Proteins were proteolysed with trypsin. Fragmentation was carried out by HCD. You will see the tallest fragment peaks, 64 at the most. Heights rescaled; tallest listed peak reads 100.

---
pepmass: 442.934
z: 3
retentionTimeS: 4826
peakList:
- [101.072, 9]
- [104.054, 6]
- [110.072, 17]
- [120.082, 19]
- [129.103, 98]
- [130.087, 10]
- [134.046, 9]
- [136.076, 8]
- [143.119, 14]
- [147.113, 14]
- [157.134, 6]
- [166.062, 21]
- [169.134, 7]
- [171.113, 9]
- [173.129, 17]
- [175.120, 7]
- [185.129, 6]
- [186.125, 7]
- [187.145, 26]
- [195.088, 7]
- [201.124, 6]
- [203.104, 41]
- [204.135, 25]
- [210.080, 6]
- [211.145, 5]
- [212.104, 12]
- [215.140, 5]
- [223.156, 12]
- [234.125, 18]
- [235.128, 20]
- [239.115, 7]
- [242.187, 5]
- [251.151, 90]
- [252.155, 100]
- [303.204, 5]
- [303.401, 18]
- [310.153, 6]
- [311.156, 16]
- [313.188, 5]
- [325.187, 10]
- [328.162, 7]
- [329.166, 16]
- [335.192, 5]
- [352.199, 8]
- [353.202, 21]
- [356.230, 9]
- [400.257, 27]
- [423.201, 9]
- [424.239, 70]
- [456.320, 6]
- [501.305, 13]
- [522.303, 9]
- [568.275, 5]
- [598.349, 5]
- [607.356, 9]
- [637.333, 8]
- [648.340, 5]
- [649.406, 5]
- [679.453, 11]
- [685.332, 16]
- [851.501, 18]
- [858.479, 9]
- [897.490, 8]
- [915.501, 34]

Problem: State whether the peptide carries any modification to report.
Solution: Yes, as follows: oxidation on M8.

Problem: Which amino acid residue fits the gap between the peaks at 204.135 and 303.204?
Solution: The residue matching the gap of 99.069 is valine (V), residue mass 99.068.

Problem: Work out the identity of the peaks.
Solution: {"104.054": "immonium M", "129.103": "y1-H2O", "130.087": "y1-NH3", "143.119": "a2", "147.113": "y1", "171.113": "b2", "186.125": "y2-H2O", "204.135": "y2", "303.204": "y3", "356.230": "int GLKG", "400.257": "y4", "501.305": "y5", "522.303": "y10²⁺", "598.349": "y12-H2O²⁺", "607.356": "y12²⁺", "648.340": "y6", "679.453": "b7", "851.501": "y9-CH4SO", "858.479": "y8", "897.490": "y9-H2O", "915.501": "y9"}

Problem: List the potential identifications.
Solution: IGLKGPLM[Oxidation]TPVGK, probability 99%